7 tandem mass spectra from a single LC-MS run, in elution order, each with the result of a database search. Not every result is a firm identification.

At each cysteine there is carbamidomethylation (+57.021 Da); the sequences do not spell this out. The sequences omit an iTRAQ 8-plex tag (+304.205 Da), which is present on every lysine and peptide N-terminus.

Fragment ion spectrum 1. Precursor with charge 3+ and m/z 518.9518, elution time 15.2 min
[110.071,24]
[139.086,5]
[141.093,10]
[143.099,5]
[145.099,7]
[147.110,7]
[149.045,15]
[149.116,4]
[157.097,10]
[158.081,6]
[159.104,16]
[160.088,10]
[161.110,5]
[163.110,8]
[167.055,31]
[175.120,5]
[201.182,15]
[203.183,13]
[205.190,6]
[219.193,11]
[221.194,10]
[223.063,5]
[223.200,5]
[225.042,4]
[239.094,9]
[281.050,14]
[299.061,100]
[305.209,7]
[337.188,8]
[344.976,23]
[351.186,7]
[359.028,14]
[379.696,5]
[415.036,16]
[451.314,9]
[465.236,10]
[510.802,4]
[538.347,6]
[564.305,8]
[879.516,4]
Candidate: CVHGTSASK
Match probability: 80%
Runners-up: none
Fragment ions: y1 = 451.314, y2 = 538.347, b1 = 465.236, b2 = 564.305, b3++ = 351.186, b4++ = 379.696, immonium H = 110.071, whole tag = 305.209

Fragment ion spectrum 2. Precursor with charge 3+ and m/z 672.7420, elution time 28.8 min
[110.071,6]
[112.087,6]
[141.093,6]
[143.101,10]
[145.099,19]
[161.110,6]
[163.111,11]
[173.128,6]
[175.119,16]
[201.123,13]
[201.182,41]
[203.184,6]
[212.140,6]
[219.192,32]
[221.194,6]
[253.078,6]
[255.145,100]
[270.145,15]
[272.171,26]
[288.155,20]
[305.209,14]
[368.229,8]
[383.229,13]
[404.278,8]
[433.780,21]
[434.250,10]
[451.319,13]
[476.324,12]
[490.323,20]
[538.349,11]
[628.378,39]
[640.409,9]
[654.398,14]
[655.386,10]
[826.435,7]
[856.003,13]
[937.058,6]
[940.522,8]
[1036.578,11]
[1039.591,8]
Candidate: EKLPLCQSK at M+1
Match probability: 99%
Runners-up: none
Calculated mass: 2014.2013 Da
Intensity explained: 15%
Order not fixed by the main ion series: P4-L5, C6-Q7
Fragment ions: y1 = 451.319, y2 = 538.349, y4 = 826.435, y6 = 1036.578, b1 = 434.250, b2++ = 433.780, b3++ = 490.323

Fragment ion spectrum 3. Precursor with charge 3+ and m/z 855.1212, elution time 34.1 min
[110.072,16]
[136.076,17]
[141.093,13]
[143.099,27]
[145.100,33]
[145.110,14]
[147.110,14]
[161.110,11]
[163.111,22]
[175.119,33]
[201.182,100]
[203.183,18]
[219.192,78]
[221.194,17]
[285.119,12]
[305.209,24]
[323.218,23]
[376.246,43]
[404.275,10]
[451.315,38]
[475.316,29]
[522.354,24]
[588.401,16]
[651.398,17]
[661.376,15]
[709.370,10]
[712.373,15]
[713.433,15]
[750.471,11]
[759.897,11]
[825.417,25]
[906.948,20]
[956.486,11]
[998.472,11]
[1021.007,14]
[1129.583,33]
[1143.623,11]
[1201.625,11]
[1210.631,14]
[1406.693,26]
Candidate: AVIHYRDEETMYVEAK at M+1
Match probability: 99%
Runners-up: none
Calculated mass: 2561.3409 Da
Intensity explained: 33%
Species: Penaeus vannamei
Order not fixed by the main ion series: H4-E9
Fragment ions: y1 = 451.315, y2 = 522.354, y3 = 651.398, y4 = 750.471, b1 = 376.246, b2 = 475.316, b3 = 588.401, b9++ = 709.370, b10++ = 759.897, b11++ = 825.417, b12++ = 906.948, b13++ = 956.486, b14++ = 1021.007, immonium H = 110.072, immonium Y = 136.076

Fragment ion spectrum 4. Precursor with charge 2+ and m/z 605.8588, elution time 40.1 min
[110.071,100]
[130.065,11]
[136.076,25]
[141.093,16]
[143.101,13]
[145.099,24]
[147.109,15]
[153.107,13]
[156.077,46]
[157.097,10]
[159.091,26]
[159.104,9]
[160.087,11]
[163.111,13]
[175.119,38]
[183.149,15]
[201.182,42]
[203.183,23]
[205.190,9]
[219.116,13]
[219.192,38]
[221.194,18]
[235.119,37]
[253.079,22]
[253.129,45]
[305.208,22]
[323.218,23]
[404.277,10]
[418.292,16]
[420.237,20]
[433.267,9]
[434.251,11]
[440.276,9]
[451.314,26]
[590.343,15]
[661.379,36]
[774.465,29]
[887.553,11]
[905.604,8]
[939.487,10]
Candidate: DVAAIIAPH
Match probability: 99%
Runners-up: none
Calculated mass: 1209.7024 Da
Intensity explained: 38%
Species: Penaeus vannamei
Order not fixed by the main ion series: V2-A3
Fragment ions: y1 = 156.077, y2 = 253.129, b1 = 420.237, b3 = 590.343, b4 = 661.379, b5 = 774.465, b6 = 887.553, y2-H2O = 235.119, immonium H = 110.071

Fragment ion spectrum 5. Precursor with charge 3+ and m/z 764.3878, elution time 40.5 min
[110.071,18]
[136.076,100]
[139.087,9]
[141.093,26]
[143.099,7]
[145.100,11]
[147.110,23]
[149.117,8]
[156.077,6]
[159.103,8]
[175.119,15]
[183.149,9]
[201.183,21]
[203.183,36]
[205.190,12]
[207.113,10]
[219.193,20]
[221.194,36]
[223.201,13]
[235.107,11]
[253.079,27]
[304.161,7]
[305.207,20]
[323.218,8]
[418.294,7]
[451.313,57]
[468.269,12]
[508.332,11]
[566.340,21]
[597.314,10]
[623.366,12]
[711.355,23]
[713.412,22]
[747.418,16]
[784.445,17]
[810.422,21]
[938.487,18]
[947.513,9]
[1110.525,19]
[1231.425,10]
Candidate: YENVQDGYAYAFDK
Match probability: 99%
Runners-up: none
Calculated mass: 2290.1367 Da
Intensity explained: 47%
Species: Penaeus vannamei
Order not fixed by the main ion series: D6-G7, Y8-A9
Fragment ions: y1 = 451.313, y2 = 566.340, y3 = 713.412, y4 = 784.445, y5 = 947.513, b1 = 468.269, b2 = 597.314, b3 = 711.355, b4 = 810.422, b5 = 938.487, b7 = 1110.525, internal YA-CO = 207.113, internal YA = 235.107, immonium Y = 136.076

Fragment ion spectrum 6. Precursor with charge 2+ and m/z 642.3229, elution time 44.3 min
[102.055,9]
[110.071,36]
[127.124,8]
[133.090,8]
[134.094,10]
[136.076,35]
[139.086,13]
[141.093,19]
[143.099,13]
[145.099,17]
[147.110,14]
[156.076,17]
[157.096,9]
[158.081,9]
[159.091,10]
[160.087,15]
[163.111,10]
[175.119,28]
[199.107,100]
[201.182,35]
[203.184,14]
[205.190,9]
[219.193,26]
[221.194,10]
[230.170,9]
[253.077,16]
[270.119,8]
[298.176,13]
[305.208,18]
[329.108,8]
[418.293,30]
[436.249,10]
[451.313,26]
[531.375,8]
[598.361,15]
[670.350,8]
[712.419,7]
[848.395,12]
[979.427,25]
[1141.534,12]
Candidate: no reliable match

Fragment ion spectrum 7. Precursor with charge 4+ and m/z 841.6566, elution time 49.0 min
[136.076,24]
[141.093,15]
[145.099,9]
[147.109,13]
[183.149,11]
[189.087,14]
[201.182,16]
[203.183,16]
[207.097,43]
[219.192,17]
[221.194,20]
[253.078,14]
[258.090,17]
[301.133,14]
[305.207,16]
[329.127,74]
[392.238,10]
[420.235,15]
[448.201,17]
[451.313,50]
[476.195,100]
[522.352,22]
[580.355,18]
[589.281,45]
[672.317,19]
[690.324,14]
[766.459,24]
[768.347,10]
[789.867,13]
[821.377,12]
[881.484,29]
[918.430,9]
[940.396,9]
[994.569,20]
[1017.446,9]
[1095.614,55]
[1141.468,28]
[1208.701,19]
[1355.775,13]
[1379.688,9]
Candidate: N(deam)YRPVCGSDGETYNNICFFEIAK
Match probability: 60%
Runners-up: none
Fragment ions: y1 = 451.313, y2 = 522.352, b1 = 420.235, b12++ = 821.377, a1 = 392.238, immonium Y = 136.076

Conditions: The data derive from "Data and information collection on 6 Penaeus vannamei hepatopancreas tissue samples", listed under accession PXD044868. Organism: Penaeus vannamei. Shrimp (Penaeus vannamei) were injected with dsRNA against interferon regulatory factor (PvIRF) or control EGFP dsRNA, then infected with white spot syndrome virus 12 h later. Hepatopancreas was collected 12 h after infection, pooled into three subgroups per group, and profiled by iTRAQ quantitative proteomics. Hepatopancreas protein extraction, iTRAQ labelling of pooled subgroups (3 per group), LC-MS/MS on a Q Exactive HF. Sample details: material: hepatopancreas; treatment: white spot syndrome virus infection; time: 12 h post infection. Enzyme: trypsin. The instrument used was Q Exactive HF.